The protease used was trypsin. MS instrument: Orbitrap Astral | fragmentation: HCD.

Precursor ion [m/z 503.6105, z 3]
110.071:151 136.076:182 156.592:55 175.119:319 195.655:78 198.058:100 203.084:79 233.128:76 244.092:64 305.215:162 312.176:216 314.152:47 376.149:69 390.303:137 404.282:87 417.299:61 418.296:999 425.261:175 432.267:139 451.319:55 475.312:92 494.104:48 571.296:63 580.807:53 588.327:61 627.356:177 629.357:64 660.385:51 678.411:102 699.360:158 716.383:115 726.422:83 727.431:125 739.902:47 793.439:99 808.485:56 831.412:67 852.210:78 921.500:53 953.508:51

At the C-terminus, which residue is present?
Residue: arginine (R).

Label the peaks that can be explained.
H immonium 110.07
Y immonium 136.08
y2²⁺ 156.59
y1 175.12
internal-DQ 244.09
whole tag 305.22
y2 312.18
internal-PYD 376.15
a1 390.30
b1 418.30
y3 425.26
y4-NH3 571.30
y4 588.33
b3 678.41
y5-NH3 699.36
y5 716.38
b4 793.44
y6 831.41
b5 921.50

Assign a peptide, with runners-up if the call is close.
1) [+304.2071]-LPYDQYLHR	confident

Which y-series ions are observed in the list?
y1, y2, y3, y4, y5 and y6.